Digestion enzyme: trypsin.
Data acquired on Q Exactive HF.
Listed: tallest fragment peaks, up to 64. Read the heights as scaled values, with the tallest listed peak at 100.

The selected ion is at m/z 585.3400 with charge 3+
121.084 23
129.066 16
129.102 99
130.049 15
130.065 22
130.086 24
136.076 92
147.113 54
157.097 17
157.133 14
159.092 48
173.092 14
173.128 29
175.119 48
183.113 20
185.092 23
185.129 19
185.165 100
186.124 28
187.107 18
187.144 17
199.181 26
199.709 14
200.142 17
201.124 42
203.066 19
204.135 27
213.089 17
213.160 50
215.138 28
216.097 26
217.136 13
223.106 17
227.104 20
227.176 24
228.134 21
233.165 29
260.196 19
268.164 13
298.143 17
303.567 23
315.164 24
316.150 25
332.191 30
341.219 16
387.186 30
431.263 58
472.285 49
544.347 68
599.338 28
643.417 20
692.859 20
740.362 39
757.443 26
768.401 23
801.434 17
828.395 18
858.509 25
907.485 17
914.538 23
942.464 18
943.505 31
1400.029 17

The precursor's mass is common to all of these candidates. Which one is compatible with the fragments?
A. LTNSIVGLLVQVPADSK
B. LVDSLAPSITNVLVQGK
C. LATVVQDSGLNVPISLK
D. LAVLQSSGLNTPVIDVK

LVDSLAPSITNVLVQGK, choice B.

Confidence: 0.99
Assigned peaks: 129.102 y1-H2O; 130.086 y1-NH3; 147.113 y1; 185.165 a2; 186.124 y2-H2O; 187.107 y2-NH3; 204.135 y2; 213.160 b2; 298.143 int DSL-H2O; 315.164 y3-NH3; 316.150 int DSL; 332.191 y3; 341.219 int LVQ; 387.186 int DSLA; 431.263 y4; 544.347 y5; 599.338 b6; 643.417 y6; 757.443 y7; 858.509 y8